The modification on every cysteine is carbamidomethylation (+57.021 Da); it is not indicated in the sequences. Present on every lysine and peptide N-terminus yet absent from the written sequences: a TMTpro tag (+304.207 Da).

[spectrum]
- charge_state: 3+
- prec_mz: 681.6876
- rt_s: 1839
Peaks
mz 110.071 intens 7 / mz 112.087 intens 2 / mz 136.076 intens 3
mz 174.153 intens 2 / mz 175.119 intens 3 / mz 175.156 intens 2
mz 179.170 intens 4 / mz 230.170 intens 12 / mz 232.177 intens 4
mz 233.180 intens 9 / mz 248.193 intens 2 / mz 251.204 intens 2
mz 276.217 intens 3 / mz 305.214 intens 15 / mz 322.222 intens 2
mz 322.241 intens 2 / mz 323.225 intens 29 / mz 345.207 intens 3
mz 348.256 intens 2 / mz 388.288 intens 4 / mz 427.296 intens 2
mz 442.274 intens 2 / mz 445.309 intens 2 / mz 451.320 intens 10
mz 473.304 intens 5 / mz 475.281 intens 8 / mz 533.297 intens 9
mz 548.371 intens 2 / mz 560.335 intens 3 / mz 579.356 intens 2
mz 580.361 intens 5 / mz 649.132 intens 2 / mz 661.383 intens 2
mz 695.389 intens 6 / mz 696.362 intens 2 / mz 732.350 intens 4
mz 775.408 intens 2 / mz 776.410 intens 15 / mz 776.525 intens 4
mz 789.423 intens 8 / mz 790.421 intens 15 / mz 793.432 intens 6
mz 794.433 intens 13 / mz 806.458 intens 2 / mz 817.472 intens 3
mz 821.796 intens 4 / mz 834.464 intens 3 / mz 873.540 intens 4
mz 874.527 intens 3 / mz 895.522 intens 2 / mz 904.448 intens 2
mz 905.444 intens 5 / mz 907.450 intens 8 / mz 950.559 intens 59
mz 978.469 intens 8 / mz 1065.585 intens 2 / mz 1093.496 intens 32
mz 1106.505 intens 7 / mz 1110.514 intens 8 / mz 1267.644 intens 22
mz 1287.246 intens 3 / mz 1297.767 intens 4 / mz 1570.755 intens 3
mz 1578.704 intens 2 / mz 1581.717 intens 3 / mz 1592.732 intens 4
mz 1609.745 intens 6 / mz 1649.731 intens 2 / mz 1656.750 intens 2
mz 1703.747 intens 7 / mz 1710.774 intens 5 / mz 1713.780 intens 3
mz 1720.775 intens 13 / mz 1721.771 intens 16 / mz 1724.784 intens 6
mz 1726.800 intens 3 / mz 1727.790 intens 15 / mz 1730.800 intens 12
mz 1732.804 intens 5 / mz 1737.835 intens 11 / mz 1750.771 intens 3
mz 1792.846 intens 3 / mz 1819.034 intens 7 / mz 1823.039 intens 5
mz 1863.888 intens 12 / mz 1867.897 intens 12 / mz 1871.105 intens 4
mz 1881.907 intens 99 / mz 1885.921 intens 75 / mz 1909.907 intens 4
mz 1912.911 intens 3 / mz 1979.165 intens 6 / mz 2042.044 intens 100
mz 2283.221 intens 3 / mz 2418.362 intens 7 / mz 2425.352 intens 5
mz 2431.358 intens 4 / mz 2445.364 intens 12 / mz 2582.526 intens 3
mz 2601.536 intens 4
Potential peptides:
1. PASTDSDDVRDEK: 99%
Calculated mass: 2042.0413 Da
Precursor error: -0.2 ppm
Matched intensity: 23%
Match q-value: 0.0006
Protein: Glucose-6-phosphate 1-dehydrogenase (G6pdx, P05370)
Location: 276-288
Observed mass: 2042.041 Da
Order not fixed by the main ion series: P1-A2, S6-D7, V9-R10
Peak assignments:
* 451.320 = y(1)
* 580.361 = y(2)
* 695.389 = y(3)
* 950.559 = y(5)
* 1065.585 = y(6)
* 533.297 = y(6)++
* 1267.644 = y(8)
* 1570.755 = y(11)
* 473.304 = b(2)
* 560.335 = b(3)
* 661.383 = b(4)
* 776.410 = b(5)
* 978.469 = b(7)
* 1093.496 = b(8)
* 732.350 = b(11)++
* 1592.732 = b(12)
* 834.464 = y(4)-NH3
* 445.309 = a(2)
* 112.087 = imm R-NH3
* 305.214 = tag ion

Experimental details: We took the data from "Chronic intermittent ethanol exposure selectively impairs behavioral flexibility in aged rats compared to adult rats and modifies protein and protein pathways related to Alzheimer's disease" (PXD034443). The sample derives from Rattus norvegicus. Protein digestion was performed with trypsin. The data come from Q Exactive HF.